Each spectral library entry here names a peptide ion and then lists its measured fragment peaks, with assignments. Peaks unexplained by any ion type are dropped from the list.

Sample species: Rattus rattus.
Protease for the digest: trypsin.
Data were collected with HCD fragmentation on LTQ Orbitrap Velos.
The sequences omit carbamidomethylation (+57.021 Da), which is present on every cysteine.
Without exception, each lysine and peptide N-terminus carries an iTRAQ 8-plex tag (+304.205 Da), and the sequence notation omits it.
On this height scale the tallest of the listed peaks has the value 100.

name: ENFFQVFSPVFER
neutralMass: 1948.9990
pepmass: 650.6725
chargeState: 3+
masses: [101.071,102.055,157.097,158.092,167.082,169.134,175.119,185.092,197.128,249.124,266.150,276.134,277.118,284.160,286.154,287.136,305.210,344.195,434.250,451.230,520.299,531.270,548.295,647.352,667.369,695.363,716.373,734.384,814.439,842.430,863.440,881.452,962.503,970.491,980.519]
heights: [15.6,7.2,5.2,9.9,7.4,18.0,44.9,4.8,14.9,8.2,10.1,7.2,8.0,8.0,4.2,6.0,11.4,4.1,44.9,12.7,10.9,5.5,100.0,18.0,42.4,59.4,9.2,19.3,11.0,13.6,10.7,25.4,4.7,10.5,8.1]
ann: ["immonium Q","immonium E","internal-SP-CO","y1-NH3","internal-SP-H2O","internal-PV-CO","y1","internal-SP","internal-PV","internal-FE-CO","internal-SPV-H2O","internal-FQ","internal-FE","internal-SPV","y2-H2O","y2-NH3","intact tag","internal-PVF","b1","y3","a2","b2-NH3","b2","y5","a3","b3","y6-H2O","y6","a4","b4","y7-H2O","y7","y8-H2O","b5","y8"]
Conf.: very high

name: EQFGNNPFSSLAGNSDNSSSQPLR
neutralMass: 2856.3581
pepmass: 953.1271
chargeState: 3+
masses: [158.092,172.072,175.119,183.150,202.082,211.142,217.133,245.128,286.118,305.210,314.150,332.161,368.228,383.170,385.255,434.251,513.316,562.309,600.350,681.382,687.382,709.376,766.399,774.408,880.443,888.451,966.497,977.458,994.484,1003.489,1090.514,1091.530,1261.586,1332.609]
heights: [5.4,5.3,46.7,10.7,6.5,7.8,49.6,14.6,6.9,6.6,22.4,8.8,25.1,13.4,56.0,61.8,7.1,70.1,8.1,10.9,11.7,33.2,15.1,10.3,34.2,23.5,7.3,22.6,100.0,8.0,10.8,5.3,11.3,8.0]
ann: ["y1-NH3","internal-GN","y1","internal-PL-CO","internal-NS","internal-PL","internal-PF-CO","internal-PF","internal-GNN","intact tag","internal-PFS-H2O","internal-PFS","y3-NH3","internal-GNNP","y3","b1","y4","b2","y5","a3","y6","b3","b4","y7","b5","y8","a6","b6-NH3","b6","y9","y10","b7","y12","y13"]
Conf.: very high

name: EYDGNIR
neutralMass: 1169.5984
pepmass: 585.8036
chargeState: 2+
masses: [102.055,112.087,136.076,158.093,175.119,230.139,271.177,287.099,288.203,385.219,434.253,442.240,459.267,556.285,557.268,574.295,597.319,712.342,737.358]
heights: [4.8,8.6,15.5,22.3,76.0,6.9,14.1,14.4,10.1,8.6,34.7,8.9,100.0,5.1,11.5,33.2,7.5,8.8,10.6]
ann: ["immonium E","immonium R-NH3","immonium Y","y1-NH3","y1","y4++","y2-NH3","internal-DGN","y2","y3-NH3","b1","y4-NH3","y4","y5-H2O","y5-NH3","y5","b2","b3","y6"]
Conf.: very high

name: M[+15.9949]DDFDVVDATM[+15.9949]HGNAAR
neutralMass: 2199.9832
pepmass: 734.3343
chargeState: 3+
masses: [110.071,175.119,187.108,215.103,246.156,263.103,305.211,313.162,314.170,317.194,354.680,378.129,386.679,405.205,431.236,437.203,452.246,472.721,488.258,493.159,498.236,503.274,530.236,567.273,618.302,625.316,682.295,708.354,765.371,766.363,772.351,809.402,829.366,873.400,880.397,944.395,979.463,995.466,1043.463,1059.462,1094.533,1193.569]
heights: [31.5,32.5,8.5,12.2,7.0,12.9,7.4,39.4,6.4,6.6,8.9,7.8,8.1,8.1,10.6,5.7,24.5,6.4,78.1,8.9,8.5,14.4,7.2,11.5,25.9,70.9,31.7,35.2,10.4,6.3,11.6,35.6,12.0,9.4,72.9,100.0,27.5,50.3,32.8,14.5,17.6,7.6]
ann: ["immonium H","y1","internal-DV-CO","internal-DV","y2","internal-DF","intact tag","y6++","internal-DVV","y3","y7-CH4SO++","internal-DDF","y7++","y8-CH4SO++","y4","y8++","b1","y9++","y5","internal-DDFD","y10-CH4SO++","b2-CH4SO","y10++","b2","b3-CH4SO","y6","b3","y7-CH4SO","b4-CH4SO","b4-CH4SO isotope","y7","y8-CH4SO","b4","y8","b5-CH4SO","b5","b6-CH4SO","y10-CH4SO","b6","y10","y11-CH4SO","b8-CH4SO"]
Conf.: very high